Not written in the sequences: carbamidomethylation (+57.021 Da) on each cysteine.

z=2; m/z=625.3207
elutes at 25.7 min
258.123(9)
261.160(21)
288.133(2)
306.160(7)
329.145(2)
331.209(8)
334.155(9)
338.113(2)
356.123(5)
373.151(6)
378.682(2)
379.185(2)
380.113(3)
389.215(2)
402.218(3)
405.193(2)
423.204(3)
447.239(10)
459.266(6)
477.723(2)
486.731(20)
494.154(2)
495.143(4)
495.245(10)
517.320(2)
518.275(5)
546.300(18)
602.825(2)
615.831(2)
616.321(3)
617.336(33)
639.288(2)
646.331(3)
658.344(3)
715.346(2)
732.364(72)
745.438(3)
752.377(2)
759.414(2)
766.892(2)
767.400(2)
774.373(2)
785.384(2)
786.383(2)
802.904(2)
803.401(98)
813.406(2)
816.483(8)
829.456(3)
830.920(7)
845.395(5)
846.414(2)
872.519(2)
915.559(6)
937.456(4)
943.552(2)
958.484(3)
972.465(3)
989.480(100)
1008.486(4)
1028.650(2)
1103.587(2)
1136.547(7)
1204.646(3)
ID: LFWADASQGVR
Est. probability: 99%
Mods: none; Calculated mass: 1248.6251 Da; Explained intensity: 78%; Backbone bonds with an ion: 8 of 10; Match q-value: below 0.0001; Taxon: Myxococcus xanthus; Neutral mass: 1248.627 Da; Residues the ladder does not order: G9-R11
Matched peaks: 331.209: y3 | 459.266: y4 | 546.300: y5 | 617.336: y6 | 732.364: y7 | 803.401: y8 | 989.480: y9 | 495.245: y9^2+ | 1136.547: y10 | 261.160: b2 | 447.239: b3 | 518.275: b4 | 785.384: y8-H2O | 486.731: y9-NH3^2+ | 258.123: int. WA | 306.160: int. FW-CO | 334.155: int. FW | 373.151: int. WAD | 405.193: int. FWA
Probably mixed in: LVGAAEQTCALLEKVDR (3+), giving 389.215: y3 | 872.519: y7 | 943.552: y8 | 1103.587: y9

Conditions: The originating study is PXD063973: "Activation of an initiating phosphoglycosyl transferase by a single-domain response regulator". The sample derives from Myxococcus xanthus DK 1622. Recorded for this sample: strain: DK1622 background; material: cells. Digestion enzyme: trypsin. The spectra come from Orbitrap Exploris 480, and fragmentation was by HCD.